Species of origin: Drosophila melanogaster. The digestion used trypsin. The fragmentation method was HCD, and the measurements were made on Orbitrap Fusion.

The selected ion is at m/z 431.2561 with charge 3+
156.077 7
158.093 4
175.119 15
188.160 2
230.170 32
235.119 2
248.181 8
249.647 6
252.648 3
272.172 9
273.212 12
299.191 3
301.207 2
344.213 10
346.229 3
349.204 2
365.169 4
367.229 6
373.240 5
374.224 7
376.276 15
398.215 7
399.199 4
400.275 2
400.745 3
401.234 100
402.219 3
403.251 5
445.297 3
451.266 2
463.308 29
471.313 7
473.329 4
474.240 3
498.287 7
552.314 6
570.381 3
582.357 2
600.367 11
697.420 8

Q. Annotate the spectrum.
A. {"y1": 376.276, "y2": 463.308, "y3": 600.367, "y4": 697.420, "b1": 344.213, "b2": 401.234, "b3": 498.287, "y2-H2O": 445.297, "y3-H2O": 582.357, "a2": 373.240, "internal PH": 235.119, "cleaved tag": 230.170}

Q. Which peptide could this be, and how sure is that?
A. [+229.1629]-NGPPPHSK[+229.1629] (very strong)